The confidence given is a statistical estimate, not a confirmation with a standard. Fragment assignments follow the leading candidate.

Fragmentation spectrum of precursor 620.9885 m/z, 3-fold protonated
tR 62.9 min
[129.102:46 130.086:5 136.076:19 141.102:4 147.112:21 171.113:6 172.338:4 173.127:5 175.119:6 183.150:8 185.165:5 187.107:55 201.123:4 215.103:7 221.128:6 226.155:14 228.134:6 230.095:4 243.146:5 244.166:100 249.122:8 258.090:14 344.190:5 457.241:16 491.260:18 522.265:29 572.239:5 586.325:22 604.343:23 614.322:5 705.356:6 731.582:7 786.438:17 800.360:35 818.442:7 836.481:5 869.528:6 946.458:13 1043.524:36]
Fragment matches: 147.112: y1, 244.166: y2, 586.325: y5, 786.438: y7, 946.458: y8, 1043.524: y9, 522.265: y9++, 215.103: b2, 457.241: b3, 705.356: b5, 818.442: b6, 129.102: y1-H2O, 130.086: y1-NH3, 226.155: y2-H2O, 187.107: a2, 173.127: TV-CO internal, 201.123: TV internal, 221.128: TF-CO internal, 228.134: NL internal, 230.095: PC[+57.0215]-CO internal, 249.122: TF internal, 258.090: PC[+57.0215] internal, 344.190: K[+114.0429]T internal, 491.260: K[+114.0429]TF internal, 604.343: K[+114.0429]TFL internal
Possible peptides:
1. DVK[+114.0429]TFLPC[+57.0215]TVNLDPK [99%]
Modified residues: a diglycine remnant of ubiquitin on K3 and carbamidomethylation on C8
Calculated monoisotopic mass: 1859.9451 Da
Precursor mass error: -0.8 ppm
Backbone bonds with an ion: 9 of 14
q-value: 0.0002
Measured neutral mass: 1859.944 Da

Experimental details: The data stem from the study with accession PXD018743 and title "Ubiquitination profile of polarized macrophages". In terms of species, the sample is from Mus musculus. Experimental condition: material: macrophages; treatment: lipopolysaccharide; extract: K-ε-GG ubiquitin remnant peptide enrichment. Proteolytic enzyme: trypsin. Mass spectrometer: Q Exactive. Fragmentation method: HCD.